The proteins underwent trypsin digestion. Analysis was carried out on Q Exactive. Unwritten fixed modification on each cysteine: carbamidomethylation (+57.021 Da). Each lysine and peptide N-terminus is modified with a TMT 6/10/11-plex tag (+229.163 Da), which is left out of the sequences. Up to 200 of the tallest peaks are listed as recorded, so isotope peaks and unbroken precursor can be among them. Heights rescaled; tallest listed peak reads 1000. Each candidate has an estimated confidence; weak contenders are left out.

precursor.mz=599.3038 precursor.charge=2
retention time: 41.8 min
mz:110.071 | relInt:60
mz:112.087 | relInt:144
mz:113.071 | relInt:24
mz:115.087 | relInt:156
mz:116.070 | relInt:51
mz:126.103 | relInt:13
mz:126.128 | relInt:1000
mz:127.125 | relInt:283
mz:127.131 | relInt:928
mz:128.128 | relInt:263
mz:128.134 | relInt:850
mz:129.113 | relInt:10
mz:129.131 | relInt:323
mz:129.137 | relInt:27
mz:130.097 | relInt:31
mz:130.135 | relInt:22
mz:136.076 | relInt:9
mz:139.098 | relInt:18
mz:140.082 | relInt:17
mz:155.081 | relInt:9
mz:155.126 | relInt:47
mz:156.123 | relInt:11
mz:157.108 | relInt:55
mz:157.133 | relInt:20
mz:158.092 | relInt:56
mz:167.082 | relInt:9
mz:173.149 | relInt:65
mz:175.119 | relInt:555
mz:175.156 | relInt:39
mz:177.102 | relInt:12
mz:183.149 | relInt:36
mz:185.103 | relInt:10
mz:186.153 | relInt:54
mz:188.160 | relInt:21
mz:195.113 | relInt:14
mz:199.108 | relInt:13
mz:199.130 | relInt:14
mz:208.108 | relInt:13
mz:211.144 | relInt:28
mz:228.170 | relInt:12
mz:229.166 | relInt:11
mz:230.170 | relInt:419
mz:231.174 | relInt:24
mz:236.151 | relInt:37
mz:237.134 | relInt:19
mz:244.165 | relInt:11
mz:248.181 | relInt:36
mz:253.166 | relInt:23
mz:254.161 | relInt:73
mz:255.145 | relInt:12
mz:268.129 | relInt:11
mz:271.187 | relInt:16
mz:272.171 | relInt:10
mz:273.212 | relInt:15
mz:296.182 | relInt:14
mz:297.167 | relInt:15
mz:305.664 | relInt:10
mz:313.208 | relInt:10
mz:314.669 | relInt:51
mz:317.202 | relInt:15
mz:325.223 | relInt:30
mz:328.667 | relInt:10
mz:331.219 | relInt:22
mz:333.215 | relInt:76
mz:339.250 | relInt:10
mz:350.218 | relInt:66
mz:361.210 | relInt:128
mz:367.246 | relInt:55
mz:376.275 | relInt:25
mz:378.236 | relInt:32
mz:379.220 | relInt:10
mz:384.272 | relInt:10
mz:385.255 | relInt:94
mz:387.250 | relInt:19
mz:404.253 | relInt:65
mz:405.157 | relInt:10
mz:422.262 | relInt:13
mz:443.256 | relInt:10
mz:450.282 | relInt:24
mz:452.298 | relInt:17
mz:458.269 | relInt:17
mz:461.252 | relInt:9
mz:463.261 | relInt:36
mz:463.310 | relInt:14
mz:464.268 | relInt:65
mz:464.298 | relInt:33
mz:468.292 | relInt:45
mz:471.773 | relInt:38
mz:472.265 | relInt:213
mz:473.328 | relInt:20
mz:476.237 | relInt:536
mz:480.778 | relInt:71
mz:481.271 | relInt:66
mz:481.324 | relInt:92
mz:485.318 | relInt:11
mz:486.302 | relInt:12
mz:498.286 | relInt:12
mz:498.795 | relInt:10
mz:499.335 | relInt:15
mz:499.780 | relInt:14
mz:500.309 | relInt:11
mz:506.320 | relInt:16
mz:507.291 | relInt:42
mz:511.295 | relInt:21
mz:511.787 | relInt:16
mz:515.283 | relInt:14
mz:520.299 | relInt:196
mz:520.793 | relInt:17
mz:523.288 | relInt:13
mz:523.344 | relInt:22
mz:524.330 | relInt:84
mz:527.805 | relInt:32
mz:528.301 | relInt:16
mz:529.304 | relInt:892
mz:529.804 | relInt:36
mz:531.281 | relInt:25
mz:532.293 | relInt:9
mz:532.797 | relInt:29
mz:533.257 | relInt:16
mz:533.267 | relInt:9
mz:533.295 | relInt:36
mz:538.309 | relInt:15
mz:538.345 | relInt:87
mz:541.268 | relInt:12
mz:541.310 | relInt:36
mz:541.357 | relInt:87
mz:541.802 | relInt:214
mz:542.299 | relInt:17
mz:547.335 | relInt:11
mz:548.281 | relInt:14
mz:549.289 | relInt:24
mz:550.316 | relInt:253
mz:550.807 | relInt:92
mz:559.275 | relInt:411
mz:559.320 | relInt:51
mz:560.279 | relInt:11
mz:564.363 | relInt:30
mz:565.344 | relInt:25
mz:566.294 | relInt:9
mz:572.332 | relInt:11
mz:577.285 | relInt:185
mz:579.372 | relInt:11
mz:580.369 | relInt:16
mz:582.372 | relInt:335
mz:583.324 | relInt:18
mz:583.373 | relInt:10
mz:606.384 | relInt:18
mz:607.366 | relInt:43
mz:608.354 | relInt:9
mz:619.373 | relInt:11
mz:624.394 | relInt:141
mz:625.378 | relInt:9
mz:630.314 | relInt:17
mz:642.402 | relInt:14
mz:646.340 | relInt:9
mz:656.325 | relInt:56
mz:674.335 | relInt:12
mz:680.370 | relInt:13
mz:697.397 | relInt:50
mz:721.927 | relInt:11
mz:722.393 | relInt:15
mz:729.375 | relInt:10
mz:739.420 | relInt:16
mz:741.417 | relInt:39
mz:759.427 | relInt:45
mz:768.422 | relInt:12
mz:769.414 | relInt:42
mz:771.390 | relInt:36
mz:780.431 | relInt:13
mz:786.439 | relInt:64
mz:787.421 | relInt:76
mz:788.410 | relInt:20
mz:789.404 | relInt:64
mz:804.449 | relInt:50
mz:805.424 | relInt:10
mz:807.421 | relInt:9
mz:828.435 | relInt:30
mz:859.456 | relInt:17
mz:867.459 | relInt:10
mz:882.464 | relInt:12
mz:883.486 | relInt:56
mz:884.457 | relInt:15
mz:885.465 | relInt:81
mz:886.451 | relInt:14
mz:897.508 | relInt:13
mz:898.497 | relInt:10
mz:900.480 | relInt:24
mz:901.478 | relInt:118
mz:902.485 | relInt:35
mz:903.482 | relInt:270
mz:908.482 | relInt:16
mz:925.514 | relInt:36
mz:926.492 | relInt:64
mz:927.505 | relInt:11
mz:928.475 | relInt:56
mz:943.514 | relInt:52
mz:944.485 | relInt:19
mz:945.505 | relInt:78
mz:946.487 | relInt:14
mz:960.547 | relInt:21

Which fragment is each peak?
imm R-NH3: 112.087
reporter: 126.128
reporter: 127.125
reporter: 127.131
reporter: 128.128
reporter: 128.134
imm R: 129.113
reporter: 129.131
reporter: 129.137
reporter: 130.135
y1-H2O: 157.108
y1-NH3: 158.092
y1: 175.119
whole tag: 230.170
whole tag M+1: 231.174
y2-H2O: 313.208
y2: 331.219
a1: 333.215
b1: 361.210
int. PLR: 367.246
b6-H3PO4++: 463.261
b2: 476.237
y4-H2O: 523.344
y4-NH3: 524.330
y4: 541.357
parent-H3PO4++: 550.316
b3-H3PO4: 559.275
b3-H3PO4 M+1: 560.279
y5-H3PO4: 624.394
b4-H3PO4: 656.325
y6-H3PO4: 739.420
b5-H3PO4: 769.414
b6-H3PO4: 925.514

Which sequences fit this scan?
MDT[Phospho]PLRR
Match probability: 99%

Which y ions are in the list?
y1, y2 and y4.